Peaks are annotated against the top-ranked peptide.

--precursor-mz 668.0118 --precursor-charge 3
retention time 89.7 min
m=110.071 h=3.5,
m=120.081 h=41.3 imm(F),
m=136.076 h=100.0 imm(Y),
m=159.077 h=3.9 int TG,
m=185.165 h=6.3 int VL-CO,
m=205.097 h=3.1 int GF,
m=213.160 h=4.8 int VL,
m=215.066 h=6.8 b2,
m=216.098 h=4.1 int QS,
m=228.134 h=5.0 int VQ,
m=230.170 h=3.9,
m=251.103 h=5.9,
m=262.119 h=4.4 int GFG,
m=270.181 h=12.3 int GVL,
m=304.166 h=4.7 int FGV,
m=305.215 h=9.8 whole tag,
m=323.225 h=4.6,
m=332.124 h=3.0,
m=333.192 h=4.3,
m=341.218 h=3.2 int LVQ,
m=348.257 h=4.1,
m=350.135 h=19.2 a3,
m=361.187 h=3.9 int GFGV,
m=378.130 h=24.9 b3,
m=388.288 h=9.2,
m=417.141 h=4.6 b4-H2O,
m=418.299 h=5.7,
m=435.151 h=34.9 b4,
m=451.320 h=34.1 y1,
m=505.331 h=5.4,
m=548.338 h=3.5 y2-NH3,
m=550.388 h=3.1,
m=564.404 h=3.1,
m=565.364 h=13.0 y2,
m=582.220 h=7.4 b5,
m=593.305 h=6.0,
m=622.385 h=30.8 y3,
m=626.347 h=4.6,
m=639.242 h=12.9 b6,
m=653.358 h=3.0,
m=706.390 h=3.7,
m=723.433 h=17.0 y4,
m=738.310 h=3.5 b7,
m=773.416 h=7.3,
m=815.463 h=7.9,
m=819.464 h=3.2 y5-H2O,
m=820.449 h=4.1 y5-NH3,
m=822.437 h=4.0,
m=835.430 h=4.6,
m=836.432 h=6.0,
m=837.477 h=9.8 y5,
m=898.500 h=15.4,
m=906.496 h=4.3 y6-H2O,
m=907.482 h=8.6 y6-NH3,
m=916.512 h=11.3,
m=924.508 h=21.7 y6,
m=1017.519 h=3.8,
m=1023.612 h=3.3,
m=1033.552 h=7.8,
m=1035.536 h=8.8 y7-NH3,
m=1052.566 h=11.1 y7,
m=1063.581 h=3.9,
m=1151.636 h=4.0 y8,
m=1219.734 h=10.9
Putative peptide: (+42.01)-GDYGFGVLVQSNTGNK(+304.21), 0.99
Matched intensity: 76%
Cleavages seen: 14 of 15
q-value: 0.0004
Species: Rattus norvegicus
Precursor neutral mass: 2001.014 Da

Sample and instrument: The sample is from Rattus norvegicus. Experimental condition: material: hippocampus; time: aged (70 weeks old at start); tmt mix: ethanol gavage and water gavage rats; fraction: 1. The digest was prepared with trypsin. The spectra were recorded on Q Exactive HF.